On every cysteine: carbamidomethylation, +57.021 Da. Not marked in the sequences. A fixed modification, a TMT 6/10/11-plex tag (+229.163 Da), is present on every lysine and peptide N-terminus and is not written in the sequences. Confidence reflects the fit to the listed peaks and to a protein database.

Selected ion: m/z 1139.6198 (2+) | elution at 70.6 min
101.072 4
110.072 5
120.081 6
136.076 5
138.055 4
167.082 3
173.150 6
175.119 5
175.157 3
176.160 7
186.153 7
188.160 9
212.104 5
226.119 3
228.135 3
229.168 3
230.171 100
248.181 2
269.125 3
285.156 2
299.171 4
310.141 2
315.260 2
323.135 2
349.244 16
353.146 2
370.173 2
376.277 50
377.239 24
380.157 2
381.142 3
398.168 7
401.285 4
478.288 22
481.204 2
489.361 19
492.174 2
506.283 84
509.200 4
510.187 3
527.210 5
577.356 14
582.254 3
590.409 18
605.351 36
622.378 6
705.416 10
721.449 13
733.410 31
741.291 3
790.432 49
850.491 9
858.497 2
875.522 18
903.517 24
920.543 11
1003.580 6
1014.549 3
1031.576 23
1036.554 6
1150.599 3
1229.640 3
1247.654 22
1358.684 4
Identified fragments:
101.072	immonium Q
120.081	immonium F
212.104	internal PN
226.119	internal QP
228.135	internal VQ
230.171	whole tag
269.125	internal PNG
285.156	internal VQG
299.171	internal QGL
349.244	a1
376.277	y1
377.239	b1
398.168	internal PNGE
478.288	a2
489.361	y2
506.283	b2
527.210	internal PNGEE
577.356	a3
590.409	y3
605.351	b3
705.416	a4
721.449	y4
733.410	b4
790.432	b5
850.491	y5
875.522	a6
903.517	b6
1003.580	a7
1014.549	b7-NH3
1031.576	b7
1036.554	y7
1150.599	y8
1229.640	y9-H2O
1247.654	y9
1358.684	y10-NH3
Hits:
#1 FEVQGLQPNGEEMTLK, probability 99%
Modifications: only the fixed ones | Formula: C95[13C]8H166N22[15N]2O31S | Precursor error: +7.5 ppm | Explained intensity: 85% | Residues the ladder does not order: G10-E11

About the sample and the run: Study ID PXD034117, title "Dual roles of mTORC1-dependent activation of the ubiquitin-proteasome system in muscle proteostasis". The sample was sourced from Mus musculus. Conditions of this sample: material: skeletal muscle. Enzyme used for proteolysis: trypsin. The data come from Q Exactive HF.